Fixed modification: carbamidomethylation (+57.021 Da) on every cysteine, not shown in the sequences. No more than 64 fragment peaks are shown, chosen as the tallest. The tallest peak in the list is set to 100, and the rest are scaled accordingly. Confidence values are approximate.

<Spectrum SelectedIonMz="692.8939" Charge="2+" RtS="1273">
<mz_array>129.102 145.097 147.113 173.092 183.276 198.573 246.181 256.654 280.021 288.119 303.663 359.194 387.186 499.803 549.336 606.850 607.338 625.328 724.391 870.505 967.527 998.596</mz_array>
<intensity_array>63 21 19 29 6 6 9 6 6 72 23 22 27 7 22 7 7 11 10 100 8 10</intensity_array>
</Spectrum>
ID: TADVKPKQEAAVK, 0.99
Modifications: none
Share of listed intensity explained: 85%
Backbone bonds with an ion: 6 of 12
Source protein: Ribonuclease E (rne, A0A0J5WE02)
Position in protein: 522-534
Measured neutral mass: 1383.773 Da
Ions assigned:
m/z 129.102: y1-H2O
m/z 145.097: a2
m/z 147.113: y1
m/z 173.092: b2
m/z 246.181: y2
m/z 288.119: b3
m/z 359.194: a4
m/z 387.186: b4
m/z 499.803: y9²⁺
m/z 549.336: y10²⁺
m/z 606.850: y11²⁺
m/z 625.328: int. PKQEAA
m/z 870.505: y8
m/z 998.596: y9

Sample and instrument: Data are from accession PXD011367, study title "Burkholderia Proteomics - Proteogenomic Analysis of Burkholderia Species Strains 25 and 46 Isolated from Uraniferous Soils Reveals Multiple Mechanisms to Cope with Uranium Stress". organism=Burkholderia sp. H5.7(2011). Conditions of this sample: strain: SRS-46; genome: SAMN08567954; material: cells; treatment: untreated (no uranium); dose: 0 µM uranium; time: 1 day; medium: 4 M medium with 0.04% yeast extract. The sample was digested using trypsin. MS/MS acquired on Q Exactive.